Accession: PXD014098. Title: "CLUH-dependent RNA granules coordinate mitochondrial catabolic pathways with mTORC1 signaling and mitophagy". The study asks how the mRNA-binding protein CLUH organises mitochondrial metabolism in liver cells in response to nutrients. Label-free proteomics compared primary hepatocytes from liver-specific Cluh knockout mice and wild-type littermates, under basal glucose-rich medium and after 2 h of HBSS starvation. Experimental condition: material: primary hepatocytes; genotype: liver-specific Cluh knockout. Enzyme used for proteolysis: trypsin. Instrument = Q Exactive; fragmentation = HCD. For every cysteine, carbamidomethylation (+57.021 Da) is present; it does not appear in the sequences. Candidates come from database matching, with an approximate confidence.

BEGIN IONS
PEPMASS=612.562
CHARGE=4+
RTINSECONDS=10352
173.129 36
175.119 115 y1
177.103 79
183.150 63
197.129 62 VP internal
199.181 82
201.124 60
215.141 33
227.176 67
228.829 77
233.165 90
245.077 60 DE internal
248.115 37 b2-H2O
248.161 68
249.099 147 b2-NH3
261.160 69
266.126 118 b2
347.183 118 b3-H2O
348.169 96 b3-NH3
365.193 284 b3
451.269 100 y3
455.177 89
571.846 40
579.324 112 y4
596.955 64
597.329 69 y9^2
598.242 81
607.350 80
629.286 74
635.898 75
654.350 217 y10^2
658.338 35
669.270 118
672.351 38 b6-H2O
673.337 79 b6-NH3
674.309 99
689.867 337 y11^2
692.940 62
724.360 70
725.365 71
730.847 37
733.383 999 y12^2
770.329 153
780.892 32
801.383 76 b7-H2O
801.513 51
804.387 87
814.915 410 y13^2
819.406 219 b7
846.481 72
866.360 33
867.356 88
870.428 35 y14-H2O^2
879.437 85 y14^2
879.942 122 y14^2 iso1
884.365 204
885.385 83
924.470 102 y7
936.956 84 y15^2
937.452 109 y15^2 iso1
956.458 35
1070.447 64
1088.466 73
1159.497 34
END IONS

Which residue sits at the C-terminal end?
That is arginine (R).

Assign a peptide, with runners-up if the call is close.
QHVPLDEYSANLRDMVQYLR [very strong]

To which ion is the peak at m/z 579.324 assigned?
What appears at m/z 579.324 is y4, namely the last 4 residues (QYLR), charge 1+.

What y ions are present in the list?
y1, y3, y4, y7, y9, y10, y11, y12, y13, y14 and y15.